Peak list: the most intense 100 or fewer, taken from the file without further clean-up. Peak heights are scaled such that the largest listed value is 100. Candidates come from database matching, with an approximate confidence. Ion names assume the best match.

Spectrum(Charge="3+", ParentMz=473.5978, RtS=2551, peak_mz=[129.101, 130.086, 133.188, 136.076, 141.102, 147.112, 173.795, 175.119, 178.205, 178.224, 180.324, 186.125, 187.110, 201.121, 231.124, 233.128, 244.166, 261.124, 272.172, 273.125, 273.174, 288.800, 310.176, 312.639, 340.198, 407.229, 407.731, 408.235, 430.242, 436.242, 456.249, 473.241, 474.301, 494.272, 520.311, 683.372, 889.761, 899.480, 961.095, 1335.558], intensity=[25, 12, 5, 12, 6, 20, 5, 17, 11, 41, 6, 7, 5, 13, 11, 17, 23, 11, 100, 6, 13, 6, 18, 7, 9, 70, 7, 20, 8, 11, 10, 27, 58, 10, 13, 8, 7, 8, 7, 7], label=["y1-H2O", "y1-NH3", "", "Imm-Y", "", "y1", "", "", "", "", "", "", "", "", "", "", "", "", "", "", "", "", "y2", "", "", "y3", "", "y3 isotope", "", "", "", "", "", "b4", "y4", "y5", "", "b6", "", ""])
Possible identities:
1. KHLDK[+114.0429]YIPYK, probability 99%
Error: -0.2 ppm
Matched intensity: 32%
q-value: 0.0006
Neutral mass: 1417.772 Da
Order not fixed by the main ion series: K1-D4

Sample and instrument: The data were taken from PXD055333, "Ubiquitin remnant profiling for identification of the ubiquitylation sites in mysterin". This sample is of Homo sapiens origin. Sample details: strain: HEK293T; material: cells; genotype: mysterin RING finger mutant (H4014N) overexpression; extract: K-ε-GG ubiquitin remnant peptide enrichment. The digesting enzyme was trypsin. The fragmentation method was HCD, and the measurements were made on Orbitrap Fusion Lumos.